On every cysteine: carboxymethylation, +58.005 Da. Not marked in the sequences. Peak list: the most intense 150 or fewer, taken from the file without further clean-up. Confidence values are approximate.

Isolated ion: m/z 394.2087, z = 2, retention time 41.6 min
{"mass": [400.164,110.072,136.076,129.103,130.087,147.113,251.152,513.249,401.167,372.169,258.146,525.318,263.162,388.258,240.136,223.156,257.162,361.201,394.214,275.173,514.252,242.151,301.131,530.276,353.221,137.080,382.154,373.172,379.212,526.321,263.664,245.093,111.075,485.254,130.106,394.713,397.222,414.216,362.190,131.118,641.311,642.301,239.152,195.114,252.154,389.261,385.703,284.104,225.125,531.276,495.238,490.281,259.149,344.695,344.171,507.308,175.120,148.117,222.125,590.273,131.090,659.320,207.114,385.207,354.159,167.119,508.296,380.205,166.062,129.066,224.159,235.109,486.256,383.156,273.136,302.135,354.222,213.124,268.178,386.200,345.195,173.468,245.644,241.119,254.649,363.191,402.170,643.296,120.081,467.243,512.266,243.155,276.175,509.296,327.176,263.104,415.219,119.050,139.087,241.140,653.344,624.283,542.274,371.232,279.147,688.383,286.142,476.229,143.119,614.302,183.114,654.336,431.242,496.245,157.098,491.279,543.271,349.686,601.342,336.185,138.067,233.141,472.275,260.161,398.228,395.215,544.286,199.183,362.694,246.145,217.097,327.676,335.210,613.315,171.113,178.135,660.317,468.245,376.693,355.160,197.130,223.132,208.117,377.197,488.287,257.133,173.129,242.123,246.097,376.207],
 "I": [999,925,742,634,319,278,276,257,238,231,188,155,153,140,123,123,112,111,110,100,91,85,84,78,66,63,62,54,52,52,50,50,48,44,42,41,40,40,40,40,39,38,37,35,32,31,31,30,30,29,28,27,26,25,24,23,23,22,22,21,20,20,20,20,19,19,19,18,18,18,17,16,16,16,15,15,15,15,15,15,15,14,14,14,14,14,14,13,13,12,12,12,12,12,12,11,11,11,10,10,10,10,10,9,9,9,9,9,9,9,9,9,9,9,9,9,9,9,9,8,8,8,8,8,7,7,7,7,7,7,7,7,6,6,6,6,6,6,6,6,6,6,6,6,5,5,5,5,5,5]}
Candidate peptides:
1. [Formyl]-AYHAGLK (prob. 80%)
Measured neutral mass: 786.403 Da
Assigned peaks:
imm. H	110.072
imm. H 13C	111.075
internal AG	129.066
y1-H2O	129.103
y1-NH3	130.087
y1-H2O 13C	130.106
y1-NH3 13C	131.090
imm. Y	136.076
imm. Y 13C	137.080
internal GL-CO	143.119
y1	147.113
y1 13C	148.117
internal GL	171.113
a2	235.109
internal AGL	242.151
internal AGL 13C	243.155
b2-H2O	245.093
b2-H2O 13C	246.097
y5-NH3++	254.649
b2	263.104
y5++	263.162
y5++ 13C	263.664
internal YH-CO	273.136
internal YH	301.131
internal YH 13C	302.135
y6-NH3++	336.185
y6++	344.695
y6++ 13C	345.195
y4-NH3	371.232
a3	372.169
a3 13C	373.172
internal HAGL	379.212
b3-H2O	382.154
b3-H2O 13C	383.156
p-H2O++	385.207
y4	388.258
y4 13C	389.261
p++	394.214
p++ 13C	394.713
p++ 13C2	395.215
b3	400.164
b3 13C	401.167
b3 13C2	402.170
y5-NH3	508.296
y5-NH3 13C	509.296
y5	525.318
y5 13C	526.321
a6	613.315
b6	641.311
y6	688.383

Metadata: The sample under study is from Homo sapiens. Proteins were subjected to digestion with trypsin. Analysis was carried out on Orbitrap Fusion.